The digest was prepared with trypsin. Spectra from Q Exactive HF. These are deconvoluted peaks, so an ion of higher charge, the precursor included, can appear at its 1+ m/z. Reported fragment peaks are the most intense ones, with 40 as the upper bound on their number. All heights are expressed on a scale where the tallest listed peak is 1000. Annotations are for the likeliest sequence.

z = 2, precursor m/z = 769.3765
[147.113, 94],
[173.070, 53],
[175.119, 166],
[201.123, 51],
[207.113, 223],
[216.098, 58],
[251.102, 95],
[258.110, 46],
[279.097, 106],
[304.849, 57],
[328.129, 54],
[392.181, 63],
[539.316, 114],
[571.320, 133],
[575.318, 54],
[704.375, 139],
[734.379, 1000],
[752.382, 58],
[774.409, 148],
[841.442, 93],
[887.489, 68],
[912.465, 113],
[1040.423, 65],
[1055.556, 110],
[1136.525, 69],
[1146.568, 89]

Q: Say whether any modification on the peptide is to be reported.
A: The answer is no.

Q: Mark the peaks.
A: 175.12 is y1, 251.10 is a2, 279.10 is b2, 392.18 is b3, 704.38 is y6, 912.47 is y8, 1146.57 is y10

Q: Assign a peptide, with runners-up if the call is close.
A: DYIAYAHSTIMPR, 99%

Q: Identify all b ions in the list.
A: b2 and b3.

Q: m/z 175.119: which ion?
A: m/z 175.119: y1, the last residue (R), charge 1+.